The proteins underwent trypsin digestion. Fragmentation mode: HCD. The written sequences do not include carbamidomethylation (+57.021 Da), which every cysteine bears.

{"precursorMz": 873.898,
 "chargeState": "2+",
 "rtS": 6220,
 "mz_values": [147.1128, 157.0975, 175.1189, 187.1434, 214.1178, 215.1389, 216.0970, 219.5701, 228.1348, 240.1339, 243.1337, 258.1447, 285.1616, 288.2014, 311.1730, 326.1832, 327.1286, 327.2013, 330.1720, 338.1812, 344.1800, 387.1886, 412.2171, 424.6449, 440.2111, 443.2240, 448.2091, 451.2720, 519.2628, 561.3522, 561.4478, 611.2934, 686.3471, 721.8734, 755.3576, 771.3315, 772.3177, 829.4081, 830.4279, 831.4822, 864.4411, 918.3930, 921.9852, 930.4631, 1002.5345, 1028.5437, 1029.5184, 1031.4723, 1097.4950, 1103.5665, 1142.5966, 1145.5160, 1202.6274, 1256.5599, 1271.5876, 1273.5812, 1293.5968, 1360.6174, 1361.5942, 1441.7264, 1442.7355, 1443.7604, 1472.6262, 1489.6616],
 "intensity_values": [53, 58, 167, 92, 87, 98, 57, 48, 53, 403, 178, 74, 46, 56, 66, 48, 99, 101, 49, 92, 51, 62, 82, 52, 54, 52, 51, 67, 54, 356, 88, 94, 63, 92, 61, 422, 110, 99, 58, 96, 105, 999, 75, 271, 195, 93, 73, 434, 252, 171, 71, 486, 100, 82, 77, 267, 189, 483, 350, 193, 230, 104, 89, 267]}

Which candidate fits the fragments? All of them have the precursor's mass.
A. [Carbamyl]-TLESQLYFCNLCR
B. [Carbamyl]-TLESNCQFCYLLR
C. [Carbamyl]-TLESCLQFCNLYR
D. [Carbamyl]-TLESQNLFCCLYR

D: [Carbamyl]-TLESQNLFCCLYR. How many b and y ions does each candidate match? 7 for A, 7 for B, 8 for C and 14 for D.

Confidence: 0.99
Peak identities: y1 (175.1189), LE-CO internal (215.1389), SQ internal (216.0970), NL internal (228.1348), b2-H2O (240.1339), LE internal (243.1337), b2 (258.1447), y2 (338.1812), b3 (387.1886), SQNL internal (443.2240), y3 (451.2720), y4 (611.2934), y5 (771.3315), b7 (829.4081), y6 (918.3930), y7 (1031.4723), y8 (1145.5160), y9-NH3 (1256.5599), y9 (1273.5812), y10 (1360.6174), y11-NH3 (1472.6262), y11 (1489.6616)